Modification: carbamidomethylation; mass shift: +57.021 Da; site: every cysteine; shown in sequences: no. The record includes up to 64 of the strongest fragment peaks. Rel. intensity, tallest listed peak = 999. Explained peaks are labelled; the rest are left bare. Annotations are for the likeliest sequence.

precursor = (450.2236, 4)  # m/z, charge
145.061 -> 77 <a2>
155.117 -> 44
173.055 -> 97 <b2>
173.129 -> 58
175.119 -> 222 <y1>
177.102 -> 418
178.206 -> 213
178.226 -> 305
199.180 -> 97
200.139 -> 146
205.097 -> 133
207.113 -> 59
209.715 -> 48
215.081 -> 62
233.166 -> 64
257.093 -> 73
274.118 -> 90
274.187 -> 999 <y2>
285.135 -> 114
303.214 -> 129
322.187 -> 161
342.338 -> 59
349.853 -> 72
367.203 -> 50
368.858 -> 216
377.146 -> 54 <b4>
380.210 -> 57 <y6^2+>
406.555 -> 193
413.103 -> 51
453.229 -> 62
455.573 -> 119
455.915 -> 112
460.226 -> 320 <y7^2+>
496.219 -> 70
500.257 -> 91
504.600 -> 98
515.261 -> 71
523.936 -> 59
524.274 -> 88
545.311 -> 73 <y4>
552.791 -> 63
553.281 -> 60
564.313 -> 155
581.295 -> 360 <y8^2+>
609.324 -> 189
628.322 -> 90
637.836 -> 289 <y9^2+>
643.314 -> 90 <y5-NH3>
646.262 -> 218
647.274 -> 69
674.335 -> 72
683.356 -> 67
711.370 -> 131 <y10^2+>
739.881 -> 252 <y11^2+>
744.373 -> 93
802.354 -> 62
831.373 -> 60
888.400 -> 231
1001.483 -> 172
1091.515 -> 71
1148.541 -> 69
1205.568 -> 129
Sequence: DGFGFIK(+114.04)CVDRDVR
How sure: secure
Molecular formula: C77H120N24O24S
Theoretical neutral mass: 1796.8628 Da
Precursor mass error: +1.4 ppm
Source protein: Cold shock domain-containing protein E1 (CSDE1, O75534)
Position in protein: 358-371
Neutral mass: 1796.865 Da

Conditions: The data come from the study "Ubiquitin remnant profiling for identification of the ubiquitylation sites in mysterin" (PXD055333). The sample derives from Homo sapiens. Experimental condition: strain: HEK293T; material: cells; genotype: mysterin RING finger mutant (H4014N) overexpression; extract: K-ε-GG ubiquitin remnant peptide enrichment. Cleaved with trypsin. Instrument: Orbitrap Fusion Lumos (fragmentation by HCD).